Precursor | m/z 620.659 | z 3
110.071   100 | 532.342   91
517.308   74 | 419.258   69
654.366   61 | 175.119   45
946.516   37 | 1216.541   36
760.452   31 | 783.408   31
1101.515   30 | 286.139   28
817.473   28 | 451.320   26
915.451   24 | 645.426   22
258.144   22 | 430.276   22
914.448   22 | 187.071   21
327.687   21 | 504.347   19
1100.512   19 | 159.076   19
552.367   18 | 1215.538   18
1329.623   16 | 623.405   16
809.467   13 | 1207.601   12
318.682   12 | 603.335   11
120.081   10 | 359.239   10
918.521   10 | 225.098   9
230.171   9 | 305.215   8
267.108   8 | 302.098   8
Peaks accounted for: 110.071 immonium H, 159.076 internal SA, 175.119 y1, 187.071 internal GE, 225.098 internal HS, 267.108 internal EH, 286.139 internal LDG, 302.098 internal DGE, 305.215 intact tag, 318.682 y6-H2O++, 327.687 y6++, 359.239 y3, 419.258 b1, 430.276 y4, 504.347 a2, 517.308 y5, 532.342 b2, 645.426 b3, 654.366 y6, 760.452 b4, 783.408 y7, 817.473 b5, 914.448 y8, 915.451 y8 13C, 918.521 a6, 946.516 b6, 1100.512 y10, 1215.538 y11
Candidate: [TMTpro]-NLLDGEMEHSAALR
Estimated probability: 0.99
Other possibilities: -
Modified residues: a TMTpro tag on the N-terminus
Elemental formula: C72[13C]7H131N21[15N]2O26S
Monoisotopic mass: 1858.9532 Da
Bonds covered: 12 of 13
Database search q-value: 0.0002
Source protein: Sorting nexin-29 (SNX29, Q8TEQ0)
Taxon: Homo sapiens
Order not fixed by the main ion series: A12-L13

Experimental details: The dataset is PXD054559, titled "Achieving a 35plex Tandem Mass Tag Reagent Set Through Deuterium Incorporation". organism=Homo sapiens. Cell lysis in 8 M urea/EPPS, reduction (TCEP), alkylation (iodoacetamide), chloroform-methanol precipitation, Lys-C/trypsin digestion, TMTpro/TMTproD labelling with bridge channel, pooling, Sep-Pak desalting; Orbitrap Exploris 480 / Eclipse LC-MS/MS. Enzyme used for proteolysis: trypsin. Precursors were fragmented using HCD.